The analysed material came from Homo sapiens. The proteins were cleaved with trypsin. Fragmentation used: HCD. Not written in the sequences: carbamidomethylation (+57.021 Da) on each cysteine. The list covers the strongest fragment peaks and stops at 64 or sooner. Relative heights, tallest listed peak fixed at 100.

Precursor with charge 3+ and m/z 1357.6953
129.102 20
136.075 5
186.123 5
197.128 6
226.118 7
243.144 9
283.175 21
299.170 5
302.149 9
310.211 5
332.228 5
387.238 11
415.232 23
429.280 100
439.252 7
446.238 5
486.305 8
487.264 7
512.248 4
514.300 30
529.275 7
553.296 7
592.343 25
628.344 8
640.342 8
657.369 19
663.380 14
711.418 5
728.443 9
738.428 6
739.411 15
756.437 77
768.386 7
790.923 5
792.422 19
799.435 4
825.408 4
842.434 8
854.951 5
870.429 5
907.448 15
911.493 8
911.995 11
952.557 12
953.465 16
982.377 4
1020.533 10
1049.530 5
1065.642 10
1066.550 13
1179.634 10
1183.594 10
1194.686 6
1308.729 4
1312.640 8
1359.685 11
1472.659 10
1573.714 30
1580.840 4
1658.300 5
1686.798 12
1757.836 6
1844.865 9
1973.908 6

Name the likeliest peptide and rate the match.
KNPFGLVPVLENSQGQLIYESAITCEYLDEAYPGKK
Reliability: 99%
Not ruled out: none close

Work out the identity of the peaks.
- 332.23: y3+
- 429.28: y4+
- 592.34: y5+
- 663.38: y6+
- 792.42: y7+
- 907.45: y8+
- 1020.53: y9+
- 1183.59: y10+
- 1312.64: y11+
- 1472.66: y12+
- 1573.71: y13+
- 1686.80: y14+
- 1757.84: y15+
- 1844.87: y16+
- 1973.91: y17+
- 1658.30: y29++
- 243.14: b2+
- 487.26: b4+
- 657.37: b6+
- 756.44: b7+
- 952.56: b9+
- 1065.64: b10+
- 1194.69: b11+
- 1308.73: b12+
- 1580.84: b15+
- 790.92: b15++
- 854.95: b16++
- 911.49: b17++
- 129.10: y1-H2O+
- 226.12: b2-NH3+
- 640.34: b6-NH3+
- 738.43: b7-H2O+
- 739.41: b7-NH3+
- 728.44: a7+
- 186.12: internal GK
- 197.13: internal VP
- 283.18: internal PGK
- 299.17: internal GQL
- 302.15: internal PFG
- 310.21: internal LVP
- 415.23: internal PFGL
- 439.25: internal PVLE
- 446.24: internal YPGK
- 514.30: internal PFGLV
- 553.30: internal PVLEN
- 136.08: imm. Y
- 912.00: b17++ isotope

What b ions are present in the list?
b2, b4, b6, b7, b9, b10, b11, b12, b15, b16 and b17.

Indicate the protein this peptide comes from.
Glutathione S-transferase omega-1 (GSTO1, P78417), residues 66 to 101.

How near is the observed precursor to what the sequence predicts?
The calculated m/z is 1357.6855, so the error is +7.2 ppm.